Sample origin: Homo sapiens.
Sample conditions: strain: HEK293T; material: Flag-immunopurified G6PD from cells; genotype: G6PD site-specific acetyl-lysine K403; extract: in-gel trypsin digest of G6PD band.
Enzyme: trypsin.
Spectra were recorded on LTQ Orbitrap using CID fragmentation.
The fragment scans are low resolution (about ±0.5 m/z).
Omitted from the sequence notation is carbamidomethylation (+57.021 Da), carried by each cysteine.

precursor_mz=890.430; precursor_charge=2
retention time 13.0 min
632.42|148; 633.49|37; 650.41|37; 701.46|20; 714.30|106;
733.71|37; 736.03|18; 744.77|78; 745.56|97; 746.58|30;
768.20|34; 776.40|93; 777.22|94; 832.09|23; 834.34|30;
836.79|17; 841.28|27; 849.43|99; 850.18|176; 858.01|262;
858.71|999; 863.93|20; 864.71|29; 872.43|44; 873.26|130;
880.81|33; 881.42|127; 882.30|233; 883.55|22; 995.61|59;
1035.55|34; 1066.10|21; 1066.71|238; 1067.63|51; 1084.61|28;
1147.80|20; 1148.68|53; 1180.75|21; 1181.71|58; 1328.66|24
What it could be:
  LNSHM[+15.9949]N[+0.9840]ALHLGSQANR (fairly confident)
Backbone bonds with an ion: 7 of 15 | From protein: Glucose-6-phosphate 1-dehydrogenase (G6PD, P11413) | Species: Homo sapiens | Residues the ladder does not order: L1-N2, S3-H4, L8-H9, G11-R16
Fragment assignments: 632.42 = y6 | 633.49 = y6 iso1 | 714.30 = b6 | 745.56 = y7 | 746.58 = y7 iso1 | 777.22 = y14 2+ | 882.30 = prec-NH3 2+ | 995.61 = y9 | 1035.55 = b9 | 1066.71 = y10 | 1067.63 = y10 iso1 | 1148.68 = b10 | 1181.71 = y11 | 1328.66 = y12